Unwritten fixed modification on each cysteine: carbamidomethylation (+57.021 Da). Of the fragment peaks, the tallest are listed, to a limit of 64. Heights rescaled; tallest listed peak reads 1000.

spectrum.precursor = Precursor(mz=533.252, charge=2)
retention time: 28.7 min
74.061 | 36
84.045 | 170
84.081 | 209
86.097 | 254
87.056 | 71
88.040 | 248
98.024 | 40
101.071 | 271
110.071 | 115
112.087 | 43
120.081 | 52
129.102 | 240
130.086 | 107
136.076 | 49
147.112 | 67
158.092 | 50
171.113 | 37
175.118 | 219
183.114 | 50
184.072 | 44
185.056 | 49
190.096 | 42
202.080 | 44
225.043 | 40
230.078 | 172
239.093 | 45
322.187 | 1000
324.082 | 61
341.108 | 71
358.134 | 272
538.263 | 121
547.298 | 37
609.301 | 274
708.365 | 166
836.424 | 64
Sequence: NDQVATDFR, probability 0.99
PTMs: none
Monoisotopic mass: 1064.4887 Da
Backbone bonds with an ion: 6 of 8
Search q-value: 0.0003
Observed mass: 1064.489 Da
Order taken from the database: N1-D2, T6-D7
Peaks accounted for:
immonium T	74.061
immonium Q-NH3	84.045
a1	87.056
immonium D	88.040
immonium Q	101.071
immonium R-NH3	112.087
immonium F	120.081
y1-NH3	158.092
int VA	171.113
y1	175.118
a2	202.080
b2	230.078
y2	322.187
b3-NH3	341.108
b3	358.134
y4	538.263
y5	609.301
y6	708.365
y7	836.424

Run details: Derived from Hyphomicrobium sp. MC8b. Experimental condition: strain: MC8b; material: cells; medium: mineral minimal medium; time: exponential phase; genome: PRJEB40967. The protein sample was treated with trypsin for digestion. These spectra were measured on Q Exactive HF.